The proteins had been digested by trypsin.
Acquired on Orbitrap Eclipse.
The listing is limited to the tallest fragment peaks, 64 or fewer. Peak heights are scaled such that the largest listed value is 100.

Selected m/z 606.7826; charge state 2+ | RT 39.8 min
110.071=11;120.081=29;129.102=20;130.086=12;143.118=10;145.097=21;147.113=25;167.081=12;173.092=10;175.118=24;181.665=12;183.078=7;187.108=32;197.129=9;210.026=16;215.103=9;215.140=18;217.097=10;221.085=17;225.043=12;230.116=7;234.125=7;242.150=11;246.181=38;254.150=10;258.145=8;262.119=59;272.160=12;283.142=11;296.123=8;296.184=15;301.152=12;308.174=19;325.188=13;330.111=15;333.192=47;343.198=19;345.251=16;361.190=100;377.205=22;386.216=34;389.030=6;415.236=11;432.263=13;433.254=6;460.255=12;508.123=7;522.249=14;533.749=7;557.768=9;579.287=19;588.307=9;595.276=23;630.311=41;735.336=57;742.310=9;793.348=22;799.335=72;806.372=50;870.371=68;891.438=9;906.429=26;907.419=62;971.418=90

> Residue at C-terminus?
Lysine (K)

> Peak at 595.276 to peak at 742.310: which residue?
They sit 147.034 apart, and that matches methionine (M) with oxidation (residue mass 147.035).

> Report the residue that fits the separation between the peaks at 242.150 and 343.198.
That is a gap of 101.048, so it matches threonine (T) (residue mass 101.048).

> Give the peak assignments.
y1 at 147.113 | y3 at 377.205 | y5 at 595.276 | y6 at 742.310 | y7 at 799.335 | y8 at 870.371 | y9 at 971.418 | b3 at 242.150 | b4 at 343.198 | y1-H2O at 129.102 | y1-NH3 at 130.086 | y2-H2O at 258.145 | y7-CH4SO at 735.336 | y8-CH4SO at 806.372 | y9-CH4SO at 907.419 | y10-H2O^2 at 533.749 | b4-H2O at 325.188 | int TAG at 230.116 | int GIT-H2O at 254.150 | int GIT at 272.160

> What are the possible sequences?
AGITAGM(ox)SMTEK [highly likely]
Probable second peptide in the scan: VAHIEYDPNR (2+), giving y1 at 175.118 | b3 at 308.174 | y3 at 386.216 | y6 at 793.348 | y7 at 906.429